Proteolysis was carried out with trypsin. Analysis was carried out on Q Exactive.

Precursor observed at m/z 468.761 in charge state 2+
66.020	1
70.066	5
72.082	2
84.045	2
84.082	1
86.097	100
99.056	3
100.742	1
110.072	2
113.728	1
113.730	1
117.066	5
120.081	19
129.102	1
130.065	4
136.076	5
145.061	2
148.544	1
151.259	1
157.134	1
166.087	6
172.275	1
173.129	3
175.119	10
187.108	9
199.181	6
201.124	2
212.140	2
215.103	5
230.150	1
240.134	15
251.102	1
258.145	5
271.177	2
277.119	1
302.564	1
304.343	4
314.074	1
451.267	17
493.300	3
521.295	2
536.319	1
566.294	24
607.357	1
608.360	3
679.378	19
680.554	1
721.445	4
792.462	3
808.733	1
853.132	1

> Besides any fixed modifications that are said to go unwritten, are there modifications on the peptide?
No, none to report.

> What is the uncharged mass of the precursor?
935.507 Da, found by subtracting 1.00728 from the m/z and multiplying the difference by 2.

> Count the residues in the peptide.
Residues: 8.

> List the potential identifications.
#1 GSLLDYLR (95%)

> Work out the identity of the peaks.
86.10 (Imm-L/I), 117.07 (a(2)+), 136.08 (Imm-Y), 145.06 (b(2)+), 173.13 (int. SL-CO), 175.12 (y(1)+), 201.12 (int. SL), 230.15 (a(3)+), 240.13 (b(3)-H2O+), 258.15 (b(3)+), 271.18 (y(2)-NH3+), 451.27 (y(3)+), 566.29 (y(4)+), 679.38 (y(5)+), 792.46 (y(6)+)

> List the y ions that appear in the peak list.
y1, y3, y4, y5 and y6.